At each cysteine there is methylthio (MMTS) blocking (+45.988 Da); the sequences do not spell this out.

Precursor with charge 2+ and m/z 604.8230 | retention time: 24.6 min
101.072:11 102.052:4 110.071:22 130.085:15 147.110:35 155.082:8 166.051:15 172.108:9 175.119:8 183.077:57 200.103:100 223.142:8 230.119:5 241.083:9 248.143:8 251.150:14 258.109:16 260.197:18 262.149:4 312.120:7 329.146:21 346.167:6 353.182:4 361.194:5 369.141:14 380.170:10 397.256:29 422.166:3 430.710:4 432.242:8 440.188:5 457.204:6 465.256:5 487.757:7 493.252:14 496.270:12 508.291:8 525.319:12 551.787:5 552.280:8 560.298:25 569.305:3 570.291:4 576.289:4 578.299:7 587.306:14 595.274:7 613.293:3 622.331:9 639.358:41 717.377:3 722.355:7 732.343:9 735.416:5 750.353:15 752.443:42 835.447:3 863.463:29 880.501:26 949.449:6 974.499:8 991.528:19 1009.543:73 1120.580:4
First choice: AQEQLNQHIK (near certain, 99%)
Formula: C51H85N17O17
Calculated monoisotopic mass: 1207.6309 Da
Precursor mass error: +0.4 ppm
Cleavages seen: 8 of 9
Protein: Albumin (ALB, P19121)
Protein positions: 401-410
Fragment ions:
101.072 11 Imm-Q
102.052 4 ?
110.071 22 Imm-H
130.085 15 y1-NH3+
147.110 35 ?
155.082 8 ?
166.051 15 ?
172.108 9 a2+
175.119 8 ?
183.077 57 b2-NH3+
200.103 100 b2+
223.142 8 ?
230.119 5 ?
241.083 9 ?
248.143 8 ?
251.150 14 int HI
258.109 16 int QE
260.197 18 y2+
262.149 4 ?
312.120 7 b3-NH3+
329.146 21 b3+
346.167 6 ?
353.182 4 ?
361.194 5 ?
369.141 14 ?
380.170 10 int NQH
397.256 29 y3+
422.166 3 ?
430.710 4 ?
432.242 8 y7-NH3++
440.188 5 ?
457.204 6 b4+
465.256 5 ?
487.757 7 ?
493.252 14 int LNQH
496.270 12 y8-H2O++
508.291 8 y4-NH3+
525.319 12 y4+
551.787 5 ?
552.280 8 b5-H2O+
560.298 25 y9-H2O++
569.305 3 y9++
570.291 4 b5+
576.289 4 ?
578.299 7 ?
587.306 14 ?
595.274 7 ?
613.293 3 ?
622.331 9 y5-NH3+
639.358 41 y5+
717.377 3 ?
722.355 7 ?
732.343 9 ?
735.416 5 y6-NH3+
750.353 15 ?
752.443 42 y6+
835.447 3 ?
863.463 29 ?
880.501 26 y7+
949.449 6 b8+
974.499 8 ?
991.528 19 y8-H2O+
1009.543 73 y8+
1120.580 4 y9-NH3+

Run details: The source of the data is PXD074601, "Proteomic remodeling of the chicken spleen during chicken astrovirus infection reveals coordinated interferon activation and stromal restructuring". The sample derives from Gallus gallus. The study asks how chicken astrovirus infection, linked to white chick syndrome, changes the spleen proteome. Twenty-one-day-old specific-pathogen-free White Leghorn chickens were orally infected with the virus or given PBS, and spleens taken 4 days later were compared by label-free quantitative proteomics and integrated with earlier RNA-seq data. Experimental condition: strain: specific-pathogen-free White Leghorn; material: spleen; time: 4 days post-infection. Digestion of the proteins employed trypsin. These spectra were measured on Q Exactive.